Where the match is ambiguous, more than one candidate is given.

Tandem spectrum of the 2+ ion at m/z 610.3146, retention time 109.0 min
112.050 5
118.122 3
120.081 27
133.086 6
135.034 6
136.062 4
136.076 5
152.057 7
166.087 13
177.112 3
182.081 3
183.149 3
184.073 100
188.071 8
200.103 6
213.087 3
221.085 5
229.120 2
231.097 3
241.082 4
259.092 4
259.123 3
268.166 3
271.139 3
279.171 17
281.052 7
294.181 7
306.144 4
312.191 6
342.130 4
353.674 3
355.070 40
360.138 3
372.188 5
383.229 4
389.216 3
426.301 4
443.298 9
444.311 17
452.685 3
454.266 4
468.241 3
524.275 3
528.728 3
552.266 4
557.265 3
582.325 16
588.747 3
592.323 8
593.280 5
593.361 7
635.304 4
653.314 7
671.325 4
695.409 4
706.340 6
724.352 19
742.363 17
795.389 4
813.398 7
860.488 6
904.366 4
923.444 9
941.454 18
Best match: EETPLTAAQLF (high)
Elemental formula: C55H86N12O19; Bond coverage: 7 of 10; Measured neutral mass: 1218.615 Da
Peak identities: immonium F at 120.08, b7-H2O at 724.35, b9 at 941.45, b7 at 742.36, y2 at 279.17, int. PLTAAQ at 582.33, y1 at 166.09, b9-H2O at 923.44, b8 at 813.40, b6-H2O at 653.31, int. TPL-H2O at 294.18, int. TPL at 312.19, y8 at 860.49, int. TAAQ at 372.19, b3-H2O at 342.13, int. PLTAA at 454.27, int. PLTA at 383.23, b2-H2O at 241.08, b8-H2O at 795.39, b2 at 259.09, b6 at 671.33, b5-H2O at 552.27, int. AAQ at 271.14, y3-H2O at 389.22, a2 at 231.10, b3 at 360.14

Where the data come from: Origin (species): Homo sapiens. The sample: material: primary tumor tissue (rectum); clinical group: rectum adenocarcinoma; extract: HLA class I peptides (W6/32 immunoprecipitation). No protease was added before measurement. Recorded on Orbitrap Ascend.